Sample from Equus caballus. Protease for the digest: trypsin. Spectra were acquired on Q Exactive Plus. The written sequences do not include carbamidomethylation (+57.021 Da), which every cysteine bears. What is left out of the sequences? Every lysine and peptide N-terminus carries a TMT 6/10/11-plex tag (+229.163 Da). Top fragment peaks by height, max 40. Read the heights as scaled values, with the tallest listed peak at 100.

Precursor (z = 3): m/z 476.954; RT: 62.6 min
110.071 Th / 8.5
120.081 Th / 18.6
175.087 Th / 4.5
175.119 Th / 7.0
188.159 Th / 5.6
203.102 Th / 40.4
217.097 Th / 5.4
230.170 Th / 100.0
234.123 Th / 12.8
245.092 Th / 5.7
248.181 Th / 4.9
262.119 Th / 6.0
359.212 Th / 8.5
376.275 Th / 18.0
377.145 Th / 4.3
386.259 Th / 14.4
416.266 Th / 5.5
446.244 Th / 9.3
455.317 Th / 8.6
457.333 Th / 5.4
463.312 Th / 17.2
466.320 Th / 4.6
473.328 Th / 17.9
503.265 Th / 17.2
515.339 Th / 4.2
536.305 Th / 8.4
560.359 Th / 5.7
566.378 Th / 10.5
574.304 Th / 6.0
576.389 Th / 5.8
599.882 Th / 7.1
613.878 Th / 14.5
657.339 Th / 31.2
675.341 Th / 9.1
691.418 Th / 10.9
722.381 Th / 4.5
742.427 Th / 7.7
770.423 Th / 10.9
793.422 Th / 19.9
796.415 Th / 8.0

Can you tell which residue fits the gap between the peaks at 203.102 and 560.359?
Difference 357.257, in line with lysine (K) with a TMT 6/10/11-plex tag (residue mass 357.258).

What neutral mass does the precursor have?
It is 1427.840 Da, since (m/z − 1.00728) × 3 gives that value.

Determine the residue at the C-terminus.
S (serine).

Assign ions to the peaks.
203.10 y(2); 560.36 y(3); 359.21 b(1); 446.24 b(2); 503.27 b(3); 657.34 b(5); 770.42 b(6); 613.88 b(8)(2+); 742.43 a(6); 230.17 intact tag

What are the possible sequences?
ESGPGLVKPS - 0.99